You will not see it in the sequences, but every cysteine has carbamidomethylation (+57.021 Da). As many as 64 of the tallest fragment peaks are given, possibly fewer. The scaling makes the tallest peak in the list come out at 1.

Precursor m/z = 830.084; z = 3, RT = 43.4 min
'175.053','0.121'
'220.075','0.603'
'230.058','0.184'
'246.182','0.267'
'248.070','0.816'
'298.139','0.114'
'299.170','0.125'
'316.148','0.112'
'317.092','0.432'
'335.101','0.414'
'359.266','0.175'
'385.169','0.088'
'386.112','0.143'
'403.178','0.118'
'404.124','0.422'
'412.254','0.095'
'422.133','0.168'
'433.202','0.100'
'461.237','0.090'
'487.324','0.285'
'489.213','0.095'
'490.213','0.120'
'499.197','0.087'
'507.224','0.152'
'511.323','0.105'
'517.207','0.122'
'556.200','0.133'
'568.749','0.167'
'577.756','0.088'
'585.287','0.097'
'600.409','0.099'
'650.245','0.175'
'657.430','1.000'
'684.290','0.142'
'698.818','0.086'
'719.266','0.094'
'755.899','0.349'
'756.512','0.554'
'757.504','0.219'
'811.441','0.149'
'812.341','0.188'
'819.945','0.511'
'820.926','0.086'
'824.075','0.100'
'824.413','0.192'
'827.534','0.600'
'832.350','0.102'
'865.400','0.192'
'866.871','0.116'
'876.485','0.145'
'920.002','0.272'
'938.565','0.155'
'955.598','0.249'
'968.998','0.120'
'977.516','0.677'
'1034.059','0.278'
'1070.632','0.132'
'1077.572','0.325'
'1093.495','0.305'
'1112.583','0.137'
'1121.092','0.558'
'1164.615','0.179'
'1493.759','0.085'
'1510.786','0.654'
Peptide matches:
1) CSSSLDSIKPDNNDQAVGIQIVK, 99%
Modifications: only the fixed ones | Chemical formula: C103H174N30O39S | Calculated mass: 2487.2275 Da | Backbone bonds with an ion: 18 of 22 | Stretches of unproven order: P10-N13, V22-K23
Peak labels: 246.182 y2+, 359.266 y3+, 487.324 y4+, 600.409 y5+, 657.430 y6+, 827.534 y8+, 955.598 y9+, 1070.632 y10+, 1510.786 y14+, 755.899 y14++, 819.945 y15++, 876.485 y16++, 920.002 y17++, 977.516 y18++, 1034.059 y19++, 1077.572 y20++, 1121.092 y21++, 1164.615 y22++, 248.070 b2+, 335.101 b3+, 422.133 b4+, 650.245 b6+, 866.871 b16++, 938.565 y9-NH3+, 1493.759 y14-NH3+, 811.441 y15-NH3++, 968.998 y18-NH3++, 1112.583 y21-NH3++, 230.058 b2-H2O+, 317.092 b3-H2O+, 404.124 b4-H2O+, 517.207 b5-H2O+, 719.266 b7-H2O+, 832.350 b8-H2O+, 220.075 a2+, 824.075 precursor-H2O+++, 824.413 precursor-NH3+++, 298.139 int(SLD-H2O), 299.170 int(QAV), 316.148 int(SLD), 412.254 int(GIQI), 556.200 int(PDNND)

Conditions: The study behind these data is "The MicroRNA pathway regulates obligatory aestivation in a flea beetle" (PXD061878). Taxon: Psylliodes chrysocephalus. The peptides result from digestion with trypsin. Instrument: Q Exactive, HCD.